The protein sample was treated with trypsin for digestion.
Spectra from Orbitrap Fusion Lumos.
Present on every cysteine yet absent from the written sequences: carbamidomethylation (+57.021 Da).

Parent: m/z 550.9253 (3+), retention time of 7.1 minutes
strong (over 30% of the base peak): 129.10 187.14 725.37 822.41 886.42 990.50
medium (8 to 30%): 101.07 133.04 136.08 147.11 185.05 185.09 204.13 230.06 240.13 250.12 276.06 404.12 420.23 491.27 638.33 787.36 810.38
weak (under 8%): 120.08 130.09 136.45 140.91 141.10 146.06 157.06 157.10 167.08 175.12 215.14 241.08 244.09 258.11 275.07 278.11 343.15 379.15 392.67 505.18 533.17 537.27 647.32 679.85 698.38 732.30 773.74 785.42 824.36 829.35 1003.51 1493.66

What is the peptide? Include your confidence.
CDQEKPAPSFACLK 0.99

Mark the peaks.
101.07: imm(Q), 120.08: imm(F), 129.10: y1-H2O, 130.09: y1-NH3, 133.04: a1, 147.11: y1, 157.10: internal PS-CO, 167.08: internal PS-H2O, 185.09: internal PS, 244.09: internal DQ, 258.11: internal QE, 276.06: b2, 404.12: b3, 420.23: y3, 491.27: y4, 638.33: y5, 679.85: y12-NH3²⁺, 725.37: y6, 822.41: y7, 829.35: b7, 990.50: y9

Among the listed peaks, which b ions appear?
b2, b3 and b7.

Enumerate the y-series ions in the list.
y1, y3, y4, y5, y6, y7 and y9.

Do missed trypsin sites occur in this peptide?
None present.